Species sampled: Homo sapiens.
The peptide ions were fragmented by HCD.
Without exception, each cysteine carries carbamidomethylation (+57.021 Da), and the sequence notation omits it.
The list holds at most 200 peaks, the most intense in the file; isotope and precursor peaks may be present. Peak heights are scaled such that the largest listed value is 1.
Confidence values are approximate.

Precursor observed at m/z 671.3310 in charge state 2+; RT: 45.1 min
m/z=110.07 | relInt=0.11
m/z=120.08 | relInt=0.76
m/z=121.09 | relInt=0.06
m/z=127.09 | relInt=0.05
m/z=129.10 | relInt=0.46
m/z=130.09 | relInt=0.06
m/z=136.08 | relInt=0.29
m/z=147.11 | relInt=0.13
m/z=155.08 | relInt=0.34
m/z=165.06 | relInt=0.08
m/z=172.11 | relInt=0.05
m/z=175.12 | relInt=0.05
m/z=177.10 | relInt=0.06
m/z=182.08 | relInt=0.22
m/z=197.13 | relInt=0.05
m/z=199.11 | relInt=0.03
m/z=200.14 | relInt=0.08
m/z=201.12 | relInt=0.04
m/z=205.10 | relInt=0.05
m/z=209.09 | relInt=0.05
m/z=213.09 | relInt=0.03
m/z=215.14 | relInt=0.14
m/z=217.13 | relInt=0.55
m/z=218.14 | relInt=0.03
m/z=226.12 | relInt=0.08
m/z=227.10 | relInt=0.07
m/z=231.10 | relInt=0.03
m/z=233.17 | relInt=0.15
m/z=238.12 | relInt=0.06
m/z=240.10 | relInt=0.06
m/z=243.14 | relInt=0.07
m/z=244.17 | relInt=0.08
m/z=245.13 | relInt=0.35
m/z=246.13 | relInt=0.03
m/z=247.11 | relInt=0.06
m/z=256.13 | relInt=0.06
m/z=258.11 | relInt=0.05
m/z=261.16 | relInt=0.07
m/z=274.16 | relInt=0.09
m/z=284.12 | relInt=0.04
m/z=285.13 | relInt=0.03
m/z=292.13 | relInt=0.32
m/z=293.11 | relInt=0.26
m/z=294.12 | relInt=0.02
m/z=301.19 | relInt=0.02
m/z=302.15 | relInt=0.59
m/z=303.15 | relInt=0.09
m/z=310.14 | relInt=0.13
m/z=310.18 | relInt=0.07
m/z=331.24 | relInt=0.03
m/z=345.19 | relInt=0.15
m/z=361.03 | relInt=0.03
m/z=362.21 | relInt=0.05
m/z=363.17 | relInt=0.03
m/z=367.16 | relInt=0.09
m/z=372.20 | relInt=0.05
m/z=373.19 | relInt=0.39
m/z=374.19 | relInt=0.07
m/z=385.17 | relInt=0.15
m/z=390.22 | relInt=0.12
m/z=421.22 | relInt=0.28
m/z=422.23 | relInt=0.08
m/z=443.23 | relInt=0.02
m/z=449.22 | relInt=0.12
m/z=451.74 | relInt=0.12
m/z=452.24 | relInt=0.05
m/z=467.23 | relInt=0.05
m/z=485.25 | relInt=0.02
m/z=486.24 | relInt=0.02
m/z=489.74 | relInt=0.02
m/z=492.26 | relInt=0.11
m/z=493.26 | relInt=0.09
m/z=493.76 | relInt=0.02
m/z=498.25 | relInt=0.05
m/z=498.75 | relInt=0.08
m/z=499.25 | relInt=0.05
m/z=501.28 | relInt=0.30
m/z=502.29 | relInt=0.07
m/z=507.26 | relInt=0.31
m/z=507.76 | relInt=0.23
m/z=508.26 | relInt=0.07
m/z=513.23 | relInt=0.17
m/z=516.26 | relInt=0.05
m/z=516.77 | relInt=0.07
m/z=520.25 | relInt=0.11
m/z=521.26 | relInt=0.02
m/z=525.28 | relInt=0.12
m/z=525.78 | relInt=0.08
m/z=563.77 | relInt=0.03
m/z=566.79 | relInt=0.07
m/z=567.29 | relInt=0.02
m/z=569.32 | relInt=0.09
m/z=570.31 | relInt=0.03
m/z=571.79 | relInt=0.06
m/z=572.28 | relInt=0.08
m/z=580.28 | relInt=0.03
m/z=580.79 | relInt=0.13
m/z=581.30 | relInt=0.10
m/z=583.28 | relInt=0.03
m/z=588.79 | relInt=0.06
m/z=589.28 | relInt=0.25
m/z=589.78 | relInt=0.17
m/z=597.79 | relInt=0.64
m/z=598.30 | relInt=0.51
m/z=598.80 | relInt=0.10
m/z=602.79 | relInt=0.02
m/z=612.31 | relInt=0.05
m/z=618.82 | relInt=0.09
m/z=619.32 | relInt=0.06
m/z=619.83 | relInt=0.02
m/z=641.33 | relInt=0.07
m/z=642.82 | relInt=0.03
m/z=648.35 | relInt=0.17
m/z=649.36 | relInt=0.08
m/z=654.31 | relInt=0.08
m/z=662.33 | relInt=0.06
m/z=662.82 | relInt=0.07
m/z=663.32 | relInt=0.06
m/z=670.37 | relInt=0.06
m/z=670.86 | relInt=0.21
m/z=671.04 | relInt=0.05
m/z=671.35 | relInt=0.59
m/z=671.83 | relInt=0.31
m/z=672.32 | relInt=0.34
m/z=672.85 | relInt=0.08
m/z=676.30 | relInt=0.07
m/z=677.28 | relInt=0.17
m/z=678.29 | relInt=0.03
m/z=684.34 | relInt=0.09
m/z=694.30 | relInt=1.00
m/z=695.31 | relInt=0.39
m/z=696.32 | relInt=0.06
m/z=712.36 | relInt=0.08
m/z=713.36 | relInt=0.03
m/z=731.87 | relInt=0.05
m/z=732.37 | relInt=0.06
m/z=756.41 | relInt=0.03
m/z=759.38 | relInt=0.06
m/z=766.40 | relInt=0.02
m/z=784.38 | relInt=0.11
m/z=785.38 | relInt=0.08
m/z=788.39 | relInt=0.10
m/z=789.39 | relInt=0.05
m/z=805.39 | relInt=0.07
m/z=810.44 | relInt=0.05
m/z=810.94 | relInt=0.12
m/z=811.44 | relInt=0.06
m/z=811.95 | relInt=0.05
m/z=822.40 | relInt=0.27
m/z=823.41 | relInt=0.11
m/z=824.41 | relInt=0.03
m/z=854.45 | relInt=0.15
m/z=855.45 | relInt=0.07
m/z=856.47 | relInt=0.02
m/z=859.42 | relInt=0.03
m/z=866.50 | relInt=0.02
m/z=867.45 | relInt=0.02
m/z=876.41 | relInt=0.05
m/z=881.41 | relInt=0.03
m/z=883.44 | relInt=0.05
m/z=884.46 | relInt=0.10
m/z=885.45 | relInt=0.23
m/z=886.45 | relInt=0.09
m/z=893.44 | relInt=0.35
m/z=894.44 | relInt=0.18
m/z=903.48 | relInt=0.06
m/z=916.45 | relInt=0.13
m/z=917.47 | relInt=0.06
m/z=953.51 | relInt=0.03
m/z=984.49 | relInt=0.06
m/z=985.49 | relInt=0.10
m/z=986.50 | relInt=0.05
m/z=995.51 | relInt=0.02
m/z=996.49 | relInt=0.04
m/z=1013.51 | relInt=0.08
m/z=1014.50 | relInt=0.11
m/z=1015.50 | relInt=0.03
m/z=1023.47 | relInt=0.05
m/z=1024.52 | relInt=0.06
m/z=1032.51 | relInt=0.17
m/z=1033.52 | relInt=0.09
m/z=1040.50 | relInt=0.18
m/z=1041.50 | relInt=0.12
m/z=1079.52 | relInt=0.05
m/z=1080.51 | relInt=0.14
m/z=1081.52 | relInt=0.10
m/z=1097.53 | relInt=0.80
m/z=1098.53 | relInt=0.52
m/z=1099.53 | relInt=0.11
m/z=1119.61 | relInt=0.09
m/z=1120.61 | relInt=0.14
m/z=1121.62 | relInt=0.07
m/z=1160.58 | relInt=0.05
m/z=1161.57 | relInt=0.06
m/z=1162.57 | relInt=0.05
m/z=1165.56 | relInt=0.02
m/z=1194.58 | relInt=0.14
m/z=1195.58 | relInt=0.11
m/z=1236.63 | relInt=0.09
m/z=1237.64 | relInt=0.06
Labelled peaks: y1 +Y 182.08, y2 +Q 310.14, y6 694.30, y7 +K 822.40, y8 +A 893.44, y9 +F 1040.50, y10 +G 1097.53, y11 +P 1194.58, y11^2 597.79, b2 +FP 245.13, b3 +G 302.15, b4 +F 449.22, b5 +A 520.25, b6 +K 648.35, b9 +PGT 903.48, b10 +E 1032.51, b10^2 516.77, b11 +Q 1160.58, b11^2 580.79, y2-H2O 292.13, y2-NH3 293.11, y6-NH3 677.28, y8-NH3 876.41, y9-NH3 1023.47, y10-H2O 1079.52, y10-NH3 1080.51, y11-H2O^2 588.79, y11-NH3^2 589.28, b10-H2O 1014.50, b11-H2O^2 571.79, b11-NH3^2 572.28, a2 217.13, a3 274.16, a4 421.22, a5 492.26, int(PG-CO) 127.09, int(PG) 155.08, int(GF-CO) 177.10, int(AK) 200.14, int(GF) 205.10, int(TE-H2O) 213.09, int(TE) 231.10, int(PGT-H2O) 238.12, int(EQ-H2O) 240.10, int(PGT) 256.13, int(EQ) 258.11, int(PGFA) 373.19, int(PGTE) 385.17, int(PGFAK) 501.28, Imm-F 120.08, Imm-Y 136.08, Imm-F iso1 121.09, a2 iso1 218.14, b2 iso1 246.13, y2-NH3 iso1 294.12, b3 iso1 303.15, int(PGFA) iso1 374.19, a4 iso1 422.23, int(PGFAK) iso1 502.29, b5 iso1 521.26, b11^2 iso1 581.30, y11-NH3^2 iso1 589.78, y11^2 iso1 598.30, y11^2 iso2 598.80, b6 iso1 649.36, y6-NH3 iso1 678.29, y6 iso1 695.31, y6 iso2 696.32, y7 iso1 823.41, y7 iso2 824.41, y8 iso1 894.44, b10 iso1 1033.52, y9 iso1 1041.50, y10-NH3 iso1 1081.52, y10 iso1 1098.53, y10 iso2 1099.53, y11 iso1 1195.58
Suggested sequence: FPGFAKPGTEQY
Confidence: 0.99
Molecular formula: C64H88N14O18 | Monoisotopic mass: 1340.6401 Da | Mass error: +5.5 ppm | From protein: Sorting nexin-9 (SNX9, Q9Y5X1) | Position in protein: 208-219 | Precursor neutral mass: 1340.647 Da | Residues the ladder does not order: P7-T9